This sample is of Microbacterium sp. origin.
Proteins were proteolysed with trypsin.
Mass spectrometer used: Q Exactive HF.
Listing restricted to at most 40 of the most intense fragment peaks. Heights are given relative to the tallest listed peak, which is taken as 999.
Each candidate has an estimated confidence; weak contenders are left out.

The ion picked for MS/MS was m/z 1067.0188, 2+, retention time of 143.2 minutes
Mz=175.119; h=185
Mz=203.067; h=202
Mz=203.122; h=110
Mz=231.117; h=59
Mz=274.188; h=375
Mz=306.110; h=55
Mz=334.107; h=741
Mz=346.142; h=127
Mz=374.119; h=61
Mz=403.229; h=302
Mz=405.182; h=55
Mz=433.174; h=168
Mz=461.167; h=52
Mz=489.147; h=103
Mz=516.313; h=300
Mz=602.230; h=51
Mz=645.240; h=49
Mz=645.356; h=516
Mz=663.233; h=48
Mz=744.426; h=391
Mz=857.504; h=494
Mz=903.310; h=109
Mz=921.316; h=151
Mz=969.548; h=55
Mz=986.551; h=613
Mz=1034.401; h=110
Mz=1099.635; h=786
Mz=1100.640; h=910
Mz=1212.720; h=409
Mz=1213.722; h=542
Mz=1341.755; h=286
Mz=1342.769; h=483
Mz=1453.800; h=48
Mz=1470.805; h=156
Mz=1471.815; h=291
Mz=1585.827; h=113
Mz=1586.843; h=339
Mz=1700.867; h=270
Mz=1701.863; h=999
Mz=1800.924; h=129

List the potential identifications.
SDMVDDEEILELVELEVR - confident, 99%

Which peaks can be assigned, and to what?
175.119 (y1+), 274.188 (y2+), 403.229 (y3+), 516.313 (y4+), 645.356 (y5+), 744.426 (y6+), 857.504 (y7+), 986.551 (y8+), 1099.635 (y9+), 1212.720 (y10+), 1341.755 (y11+), 1470.805 (y12+), 1585.827 (y13+), 1700.867 (y14+), 203.067 (b2+), 334.107 (b3+), 433.174 (b4+), 663.233 (b6+), 921.316 (b8+), 1034.401 (b9+), 903.310 (b8-H2O+), 306.110 (a3+), 405.182 (a4+), 203.122 (internal-MV-CO), 231.117 (internal-MV), 346.142 (internal-DMV), 374.119 (internal-DEE), 461.167 (internal-DMVD), 489.147 (internal-DDEE), 1100.640 (y9+ iso1), 1213.722 (y10+ iso1)

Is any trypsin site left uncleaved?
Zero.

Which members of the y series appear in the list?
y1, y2, y3, y4, y5, y6, y7, y8, y9, y10, y11, y12, y13 and y14.

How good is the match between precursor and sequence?
That is an error of +1.7 ppm, since the calculated m/z is 1067.0170.

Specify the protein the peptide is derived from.
Elongation factor Tu (tuf, A0A147F023, Microbacterium testaceum), residues 141 to 158; number of other genes with the same peptide: 1.